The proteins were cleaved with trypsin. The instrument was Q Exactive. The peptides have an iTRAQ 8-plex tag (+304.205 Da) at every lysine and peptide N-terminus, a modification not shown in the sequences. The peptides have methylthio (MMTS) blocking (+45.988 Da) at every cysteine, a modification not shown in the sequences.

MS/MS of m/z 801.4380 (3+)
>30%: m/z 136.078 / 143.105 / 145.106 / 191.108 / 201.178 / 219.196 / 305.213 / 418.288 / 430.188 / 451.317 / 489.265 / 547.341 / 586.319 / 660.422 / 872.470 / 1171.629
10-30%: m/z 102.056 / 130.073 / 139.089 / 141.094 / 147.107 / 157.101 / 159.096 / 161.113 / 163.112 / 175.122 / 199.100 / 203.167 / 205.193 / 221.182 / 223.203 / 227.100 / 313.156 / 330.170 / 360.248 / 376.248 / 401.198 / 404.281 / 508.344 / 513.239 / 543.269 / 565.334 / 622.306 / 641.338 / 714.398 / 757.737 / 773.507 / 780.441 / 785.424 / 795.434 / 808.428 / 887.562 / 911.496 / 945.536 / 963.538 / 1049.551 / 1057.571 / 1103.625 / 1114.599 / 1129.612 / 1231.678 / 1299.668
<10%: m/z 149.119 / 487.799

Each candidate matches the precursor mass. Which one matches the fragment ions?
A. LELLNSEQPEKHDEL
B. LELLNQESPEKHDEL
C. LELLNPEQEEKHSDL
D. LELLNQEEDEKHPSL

A fits best. b and y ions with a match: 11 for A, 9 for B, 4 for C and 5 for D.

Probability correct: 99%
Assignments: 513.239 y4 | 945.536 y5 | 1171.629 y7 | 586.319 y7²⁺ | 1299.668 y8 | 547.341 b2 | 660.422 b3 | 773.507 b4 | 887.562 b5 | 1103.625 b7 | 1231.678 b8 | 641.338 y8-H2O²⁺ | 795.434 precursor-H2O³⁺ | 911.496 internal-PEKHD | 102.056 immonium E | 305.213 tag ion